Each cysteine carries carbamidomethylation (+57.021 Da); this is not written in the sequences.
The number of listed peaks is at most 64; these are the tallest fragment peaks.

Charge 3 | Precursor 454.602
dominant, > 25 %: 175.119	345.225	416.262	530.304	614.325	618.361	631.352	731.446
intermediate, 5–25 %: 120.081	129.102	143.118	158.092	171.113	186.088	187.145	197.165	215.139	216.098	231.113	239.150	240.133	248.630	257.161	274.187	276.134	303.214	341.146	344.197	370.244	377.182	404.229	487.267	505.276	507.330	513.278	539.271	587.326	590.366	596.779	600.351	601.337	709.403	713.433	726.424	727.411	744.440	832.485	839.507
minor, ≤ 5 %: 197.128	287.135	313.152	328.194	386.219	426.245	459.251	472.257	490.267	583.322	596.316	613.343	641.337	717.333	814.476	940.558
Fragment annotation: 120.081 (b2-H2O 2+); 143.118 (int AV-CO); 158.092 (y1-NH3); 171.113 (int AV); 175.119 (y1); 186.088 (int NA); 187.145 (int TL-CO); 197.128 (int TL-H2O); 215.139 (int TL); 216.098 (int TN); 239.150 (b2-H2O); 240.133 (b2-NH3); 257.161 (b2); 274.187 (y2); 276.134 (int QF); 287.135 (int TNA); 328.194 (y3-NH3); 345.225 (y3); 377.182 (int QFT); 386.219 (b3-H2O); 404.229 (b3); 416.262 (y4); 487.267 (b4-H2O); 490.267 (int QFTL); 505.276 (b4); 513.278 (y5-NH3); 530.304 (y5); 590.366 (a5); 600.351 (b5-H2O); 601.337 (b5-NH3); 613.343 (y6-H2O); 614.325 (y6-NH3); 618.361 (b5); 631.352 (y6); 713.433 (b6-H2O); 726.424 (y7-H2O); 727.411 (y7-NH3); 731.446 (b6); 744.440 (y7); 814.476 (b7-H2O); 832.485 (b7); 839.507 (y8-H2O); 940.558 (y9-H2O)
Sequence: KQFTLLTNAAVR, probability 99%
Mods: none
Molecular formula: C61H104N18O17
Explained intensity: 84%
Bond coverage: 10 of 11
Protein match: Glucose-methanol-choline oxidoreductase N-terminal domain-containing protein (SMACR_06953, A0A8S8ZIQ8)
Position in protein: 472-483
Order taken from the database: K1-Q2

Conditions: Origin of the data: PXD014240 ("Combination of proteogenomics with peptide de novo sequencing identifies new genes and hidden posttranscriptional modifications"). The sample was sourced from Sordaria macrospora. Protease: trypsin.